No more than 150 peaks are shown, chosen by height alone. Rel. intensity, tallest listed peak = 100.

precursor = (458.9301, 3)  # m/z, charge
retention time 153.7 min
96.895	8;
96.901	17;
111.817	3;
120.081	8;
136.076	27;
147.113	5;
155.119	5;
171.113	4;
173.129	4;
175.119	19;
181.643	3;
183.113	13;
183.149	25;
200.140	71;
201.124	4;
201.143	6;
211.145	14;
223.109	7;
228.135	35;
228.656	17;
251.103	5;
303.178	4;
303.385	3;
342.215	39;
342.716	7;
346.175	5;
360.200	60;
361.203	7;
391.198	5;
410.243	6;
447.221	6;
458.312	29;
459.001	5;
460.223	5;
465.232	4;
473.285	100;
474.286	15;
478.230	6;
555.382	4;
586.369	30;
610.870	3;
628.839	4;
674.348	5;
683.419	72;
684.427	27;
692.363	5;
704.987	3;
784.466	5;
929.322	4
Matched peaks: 175.119 y1 | 303.178 y2 | 360.200 y3 | 473.285 y4 | 586.369 y5 | 683.419 y6 | 342.215 y6(2+) | 784.466 y7 | 228.135 b2 | 391.198 b3 | 478.230 b4 | 692.363 b6 | 674.348 b6-H2O | 200.140 a2 | 171.113 int LG | 173.129 int SL-CO | 183.113 int SL-H2O | 183.149 int PL-CO | 201.124 int SL | 211.145 int PL | 223.109 int YS-CO | 251.103 int YS | 465.232 int YSLT | 136.076 Imm-Y | 201.143 a2 isotope | 342.716 y6(2+) isotope | 361.203 y3 isotope | 474.286 y4 isotope | 684.427 y6 isotope
Assignment: NIYSLTPLLGQR
Assignment confidence: 99%
Next best: none close
Error: +1.3 ppm; Protein: Epoxide hydrolase 1 (Ephx1, Q9D379); Residues: 256-267; Measured neutral mass: 1373.768 Da; Residues the ladder does not order: N1-I2

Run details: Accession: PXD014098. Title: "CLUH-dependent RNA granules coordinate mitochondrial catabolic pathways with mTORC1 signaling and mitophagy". Sample source (organism): Mus musculus. Peptides were produced with trypsin as the protease. The peptide ions were fragmented by HCD; the mass spectrometer was Q Exactive.